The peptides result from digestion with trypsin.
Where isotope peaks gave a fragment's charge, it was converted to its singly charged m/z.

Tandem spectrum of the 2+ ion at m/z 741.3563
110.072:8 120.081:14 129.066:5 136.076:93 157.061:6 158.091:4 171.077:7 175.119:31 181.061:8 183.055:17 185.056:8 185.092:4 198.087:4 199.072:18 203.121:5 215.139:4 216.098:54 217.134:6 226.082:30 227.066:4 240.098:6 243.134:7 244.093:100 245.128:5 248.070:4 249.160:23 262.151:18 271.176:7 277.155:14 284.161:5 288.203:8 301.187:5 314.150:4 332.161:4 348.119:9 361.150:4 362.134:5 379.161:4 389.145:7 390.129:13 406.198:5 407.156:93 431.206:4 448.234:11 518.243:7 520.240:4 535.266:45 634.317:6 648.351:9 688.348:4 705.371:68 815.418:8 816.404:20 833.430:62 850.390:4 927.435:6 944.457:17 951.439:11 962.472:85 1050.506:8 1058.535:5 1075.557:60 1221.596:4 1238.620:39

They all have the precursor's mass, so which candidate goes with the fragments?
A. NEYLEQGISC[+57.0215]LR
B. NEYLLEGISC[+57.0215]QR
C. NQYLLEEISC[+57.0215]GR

A

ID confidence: 99%
Identified fragments:
175.119: y1+
288.203: y2+
448.234: y3+
535.266: y4+
648.351: y5+
705.371: y6+
833.430: y7+
962.472: y8+
1075.557: y9+
1238.620: y10+
244.093: b2+
407.156: b3+
520.240: b4+
158.091: y1-NH3+
271.176: y2-NH3+
431.206: y3-NH3+
518.243: y4-NH3+
688.348: y6-NH3+
815.418: y7-H2O+
816.404: y7-NH3+
944.457: y8-H2O+
1058.535: y9-NH3+
1221.596: y10-NH3+
226.082: b2-H2O+
227.066: b2-NH3+
389.145: b3-H2O+
390.129: b3-NH3+
216.098: a2+
379.161: a3+
215.139: LE-CO internal
243.134: LE internal
248.070: SC[+57.0215] internal
249.160: YL-CO internal
277.155: YL internal
406.198: EYL internal
136.076: Y immonium